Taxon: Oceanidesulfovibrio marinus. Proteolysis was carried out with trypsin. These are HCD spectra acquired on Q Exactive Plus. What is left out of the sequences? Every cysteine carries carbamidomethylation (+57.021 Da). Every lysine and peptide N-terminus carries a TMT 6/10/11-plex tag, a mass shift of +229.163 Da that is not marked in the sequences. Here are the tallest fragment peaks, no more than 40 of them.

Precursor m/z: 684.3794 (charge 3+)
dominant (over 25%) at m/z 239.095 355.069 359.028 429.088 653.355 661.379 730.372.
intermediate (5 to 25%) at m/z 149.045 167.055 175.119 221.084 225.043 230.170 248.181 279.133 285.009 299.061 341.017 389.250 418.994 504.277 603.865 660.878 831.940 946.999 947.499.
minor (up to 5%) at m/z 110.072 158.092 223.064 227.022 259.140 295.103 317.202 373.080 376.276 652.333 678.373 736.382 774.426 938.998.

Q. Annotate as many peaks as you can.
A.
- b8 2+, 661.379
- y6, 730.372
- y3, 389.250
- y1, 175.119
- b11 2+, 831.940
- intact tag, 230.170
- b7 2+, 603.865
- y4, 504.277
- precursor-H2O 3+, 678.373
- b1, 317.202
- b10 2+, 774.426
- y1-NH3, 158.092
- b13 2+, 938.998
- b5, 736.382
- y2-NH3, 259.140

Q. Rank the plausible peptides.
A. SYAANLKDPEDLTR (confident)

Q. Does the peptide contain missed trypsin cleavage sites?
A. The sequence shows 1: after K7.